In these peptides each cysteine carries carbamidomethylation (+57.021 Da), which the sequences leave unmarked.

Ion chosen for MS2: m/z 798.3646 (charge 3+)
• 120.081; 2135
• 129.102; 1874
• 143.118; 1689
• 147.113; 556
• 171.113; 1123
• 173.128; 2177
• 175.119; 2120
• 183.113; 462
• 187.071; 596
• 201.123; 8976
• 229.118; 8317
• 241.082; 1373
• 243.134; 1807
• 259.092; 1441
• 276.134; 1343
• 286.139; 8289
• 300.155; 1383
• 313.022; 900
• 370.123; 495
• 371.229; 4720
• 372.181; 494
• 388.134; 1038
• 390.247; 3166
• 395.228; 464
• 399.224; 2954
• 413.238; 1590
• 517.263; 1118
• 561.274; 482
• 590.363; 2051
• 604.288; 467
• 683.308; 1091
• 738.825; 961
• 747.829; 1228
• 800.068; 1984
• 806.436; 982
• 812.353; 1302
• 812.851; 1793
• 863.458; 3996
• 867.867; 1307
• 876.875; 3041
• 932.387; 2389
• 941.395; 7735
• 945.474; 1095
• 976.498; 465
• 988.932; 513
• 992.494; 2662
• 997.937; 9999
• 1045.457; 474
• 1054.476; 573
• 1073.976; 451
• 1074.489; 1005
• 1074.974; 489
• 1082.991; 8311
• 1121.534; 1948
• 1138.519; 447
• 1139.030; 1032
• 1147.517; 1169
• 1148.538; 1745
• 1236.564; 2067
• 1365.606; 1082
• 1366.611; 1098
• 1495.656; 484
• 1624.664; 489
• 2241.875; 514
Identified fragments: y1 175.119, y3 390.247, y5 590.363, y7 806.436, y8 863.458, y9 992.494, y10 1121.534, y10++ 561.274, y11 1236.564, y12 1365.606, y12++ 683.308, y13++ 747.829, y14++ 812.353, y15++ 876.875, y16++ 941.395, y17++ 997.937, y18++ 1054.476, y19++ 1082.991, y20++ 1147.517, b2 229.118, b3 286.139, b4 399.224, y13-H2O++ 738.825, y15-H2O++ 867.867, y16-H2O++ 932.387, y17-H2O++ 988.932, y19-H2O++ 1073.976, y19-NH3++ 1074.489, y20-H2O++ 1138.519, a2 201.123, a4 371.229, GI-CO internal 143.118, GI internal 171.113, EG internal 187.071, EE-H2O internal 241.082, IE internal 243.134, EE internal 259.092, EGI internal 300.155, EEE-H2O internal 370.123, EEE internal 388.134, EGII internal 413.238, y14++ 13C 812.851, y20-H2O++ 13C 1139.030, y12 13C 1366.611
Match: VEGIIEEEEEDEEGSESISKR, probability 99%
Modifications: none
Calculated mass: 2392.0765 Da
Precursor error: -1.9 ppm
Intensity explained: 85%
Bonds covered: 17 of 20
From protein: Protein phosphatase methylesterase 1 (PPME1, Q9Y570)
Precursor neutral mass: 2392.072 Da
Order not fixed by the main ion series: S15-E16, S17-I18, S19-K20

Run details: The specimen is from Homo sapiens. Acquired with HCD fragmentation.